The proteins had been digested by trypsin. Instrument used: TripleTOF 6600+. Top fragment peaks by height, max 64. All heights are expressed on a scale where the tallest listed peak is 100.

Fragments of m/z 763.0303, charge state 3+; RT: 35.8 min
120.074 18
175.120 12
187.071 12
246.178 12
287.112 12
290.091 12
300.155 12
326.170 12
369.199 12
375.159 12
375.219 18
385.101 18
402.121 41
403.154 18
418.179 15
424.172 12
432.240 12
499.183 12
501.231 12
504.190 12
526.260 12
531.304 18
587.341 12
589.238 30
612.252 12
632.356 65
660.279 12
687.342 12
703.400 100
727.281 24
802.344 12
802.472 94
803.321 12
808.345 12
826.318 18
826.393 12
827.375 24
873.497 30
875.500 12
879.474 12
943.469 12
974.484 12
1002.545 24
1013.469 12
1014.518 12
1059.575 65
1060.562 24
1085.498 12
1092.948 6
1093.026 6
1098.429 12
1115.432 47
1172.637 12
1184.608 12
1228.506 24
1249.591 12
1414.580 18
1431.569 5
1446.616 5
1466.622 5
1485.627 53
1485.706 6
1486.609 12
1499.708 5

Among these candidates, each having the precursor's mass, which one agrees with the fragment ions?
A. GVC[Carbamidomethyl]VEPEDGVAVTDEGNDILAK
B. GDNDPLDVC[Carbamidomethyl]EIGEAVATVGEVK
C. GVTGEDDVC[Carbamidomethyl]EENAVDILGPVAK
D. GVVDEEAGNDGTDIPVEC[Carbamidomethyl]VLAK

Option: B; peptide: GDNDPLDVC[Carbamidomethyl]EIGEAVATVGEVK. Matched b and y ions per candidate: 1 for A, 20 for B, 0 for C and 0 for D.

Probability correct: 99%
Labelled peaks:
187.07,int(GE)
246.18,y2
300.16,int(EIG)
326.17,int(DPL)
375.22,y3
385.10,b4-17
402.12,b4
432.24,y4
499.18,b5
531.30,y5
612.25,b6
632.36,y6
703.40,y7
727.28,b7
802.47,y8
808.35,b8-18
873.50,y9
943.47,y18^2
1002.55,y10
1059.58,y11
1115.43,b10
1172.64,y12
1228.51,b11
1414.58,b13
1485.63,b14